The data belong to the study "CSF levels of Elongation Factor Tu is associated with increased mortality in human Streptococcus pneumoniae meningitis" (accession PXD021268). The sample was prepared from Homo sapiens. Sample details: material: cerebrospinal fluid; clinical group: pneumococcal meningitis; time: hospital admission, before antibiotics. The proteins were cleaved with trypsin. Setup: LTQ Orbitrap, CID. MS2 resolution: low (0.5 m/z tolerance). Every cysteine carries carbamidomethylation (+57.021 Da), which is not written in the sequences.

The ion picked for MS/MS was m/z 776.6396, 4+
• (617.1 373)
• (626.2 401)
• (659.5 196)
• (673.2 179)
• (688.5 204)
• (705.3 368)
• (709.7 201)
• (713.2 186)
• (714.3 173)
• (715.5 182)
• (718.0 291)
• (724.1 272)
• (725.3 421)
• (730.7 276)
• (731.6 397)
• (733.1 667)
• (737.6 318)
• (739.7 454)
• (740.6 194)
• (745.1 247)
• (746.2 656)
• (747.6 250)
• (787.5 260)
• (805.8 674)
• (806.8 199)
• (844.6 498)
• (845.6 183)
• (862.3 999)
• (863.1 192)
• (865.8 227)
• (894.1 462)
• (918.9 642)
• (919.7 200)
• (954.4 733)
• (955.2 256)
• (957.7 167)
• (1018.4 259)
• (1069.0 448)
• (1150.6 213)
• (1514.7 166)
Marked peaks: 659.5 = y5; 844.6 = y7 +GK; 957.7 = y8 +L; 805.8 = y14++; 862.3 = y15++ +L; 918.9 = y16++ +L; 954.4 = y17++ +A; 1018.4 = y18++ +K; 1069.0 = y19++ +T; 894.1 = y24+++; 688.5 = b7-H2O or y12++; 787.5 = y6 or b8-H2O; 1150.6 = y20++ or b22-H2O++; 845.6 = y7 isotope
Possible sequences:
- EGTHGSHVYTKALLAYAFSLLGKQNQNR [99%]
PTMs: none
Chemical formula: C138H215N41O41
Monoisotopic mass: 3102.5999 Da
Error: -22.7 ppm
Matched intensity: 43%
Backbone bonds with an ion: 10 of 27
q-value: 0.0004
Protein: Pregnancy zone protein (PZP, P20742)
Residues: 1143-1170
Order taken from the database: E1-H4, G5-Y9, A15-L20, G22-K23, Q24-R28